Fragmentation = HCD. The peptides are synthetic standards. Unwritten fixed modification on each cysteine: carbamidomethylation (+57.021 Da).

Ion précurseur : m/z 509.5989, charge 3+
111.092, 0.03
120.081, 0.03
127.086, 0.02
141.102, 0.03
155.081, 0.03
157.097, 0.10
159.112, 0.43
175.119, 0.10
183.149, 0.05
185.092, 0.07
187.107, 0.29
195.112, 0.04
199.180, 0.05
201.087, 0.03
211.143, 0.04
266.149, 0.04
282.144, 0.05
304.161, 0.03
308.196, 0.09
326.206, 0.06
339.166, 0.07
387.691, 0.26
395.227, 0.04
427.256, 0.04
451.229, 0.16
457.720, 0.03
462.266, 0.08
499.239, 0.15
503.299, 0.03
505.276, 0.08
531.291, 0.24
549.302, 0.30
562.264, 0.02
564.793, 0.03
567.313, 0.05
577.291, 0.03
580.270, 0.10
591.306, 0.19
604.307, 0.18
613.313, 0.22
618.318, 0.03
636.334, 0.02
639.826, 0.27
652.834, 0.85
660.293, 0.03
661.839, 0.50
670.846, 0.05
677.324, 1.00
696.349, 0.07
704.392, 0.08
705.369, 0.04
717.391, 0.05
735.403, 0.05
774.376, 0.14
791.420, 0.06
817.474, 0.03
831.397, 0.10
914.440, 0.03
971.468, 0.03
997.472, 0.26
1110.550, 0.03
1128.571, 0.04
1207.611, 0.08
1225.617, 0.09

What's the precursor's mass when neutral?
1525.775 Da, the result of (m/z minus 1.00728) times 3.

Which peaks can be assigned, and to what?
175.119 [y1]; 304.161 [y2]; 451.229 [y3]; 580.270 [y4]; 677.324 [y5]; 339.166 [y5(2+)]; 774.376 [y6]; 387.691 [y6(2+)]; 831.397 [y7]; 670.846 [y12(2+)]; 187.107 [b2]; 562.264 [y4-H2O]; 660.293 [y5-NH3]; 914.440 [y8-H2O]; 457.720 [y8-H2O(2+)]; 1128.571 [y10-H2O]; 1225.617 [y11-H2O]; 613.313 [y11-H2O(2+)]; 661.839 [y12-H2O(2+)]; 266.149 [b3-H2O]; 735.403 [b8-H2O]; 159.112 [a2]; 127.086 [int GP-CO]; 155.081 [int GP]; 157.097 [int SP-CO]; 183.149 [int PL-CO]; 185.092 [int SP]; 195.112 [int PP]; 211.143 [int PL]; 282.144 [int SPP]; 308.196 [int PPL]; 395.227 [int SPPL]; 567.313 [int PPLTTG]; 120.081 [imm. F]

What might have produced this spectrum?
VSPPLTTGPPEFER
Match confidence: 99%